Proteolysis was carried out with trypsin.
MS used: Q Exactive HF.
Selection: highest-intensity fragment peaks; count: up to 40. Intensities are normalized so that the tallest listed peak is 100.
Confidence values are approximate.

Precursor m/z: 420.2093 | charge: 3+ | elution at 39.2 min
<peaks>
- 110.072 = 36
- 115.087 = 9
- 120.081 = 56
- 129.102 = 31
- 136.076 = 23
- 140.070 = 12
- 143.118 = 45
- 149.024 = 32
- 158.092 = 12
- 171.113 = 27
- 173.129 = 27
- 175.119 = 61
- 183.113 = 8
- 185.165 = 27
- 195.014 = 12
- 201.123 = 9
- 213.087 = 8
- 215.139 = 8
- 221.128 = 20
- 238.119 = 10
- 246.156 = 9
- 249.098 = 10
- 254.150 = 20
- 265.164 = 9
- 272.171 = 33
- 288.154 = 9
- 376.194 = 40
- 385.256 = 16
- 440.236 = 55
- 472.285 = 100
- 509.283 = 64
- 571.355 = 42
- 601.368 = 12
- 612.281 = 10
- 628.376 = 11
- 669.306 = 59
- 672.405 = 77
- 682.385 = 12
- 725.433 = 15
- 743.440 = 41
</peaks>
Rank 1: VLETFGGDGHAR [medium]
Precursor neutral mass: 1257.606 Da
Peak assignments: 110.072 = immonium H; 120.081 = immonium F; 158.092 = y1-NH3; 175.119 = y1; 185.165 = a2; 246.156 = y2; 440.236 = y4; 612.281 = y6; 669.306 = y7